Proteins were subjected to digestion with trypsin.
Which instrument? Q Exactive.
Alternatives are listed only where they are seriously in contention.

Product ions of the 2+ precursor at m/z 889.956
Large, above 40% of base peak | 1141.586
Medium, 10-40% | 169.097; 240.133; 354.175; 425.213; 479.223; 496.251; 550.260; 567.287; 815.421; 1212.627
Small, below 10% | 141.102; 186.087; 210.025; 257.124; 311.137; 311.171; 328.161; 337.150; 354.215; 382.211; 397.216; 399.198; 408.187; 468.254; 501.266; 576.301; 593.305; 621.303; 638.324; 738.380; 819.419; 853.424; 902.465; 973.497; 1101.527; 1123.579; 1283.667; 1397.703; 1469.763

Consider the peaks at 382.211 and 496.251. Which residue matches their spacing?
Gap of 114.040 observed, consistent with residue mass 114.043 for asparagine (N).

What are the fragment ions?
141.102 AP-28 internal, 169.097 AP internal, 186.087 AN internal, 240.133 b3, 257.124 AAN internal, 311.171 b4, 328.161 AANA internal, 354.175 PAAN internal, 354.215 a5, 382.211 b5, 425.213 PAANA internal, 468.254 a6, 479.223 b6-17, 496.251 b6, 550.260 b7-17, 567.287 b7, 576.301 y6, 621.303 b8-17, 638.324 b8, 815.421 y9, 902.465 y10, 973.497 y11, 1123.579 y13-18, 1141.586 y13, 1212.627 y14, 1283.667 y15, 1397.703 y16

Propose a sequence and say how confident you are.
AAPAANAAPAASPAATADAAK (98%)

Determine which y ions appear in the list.
y6, y9, y10, y11, y13, y14, y15 and y16.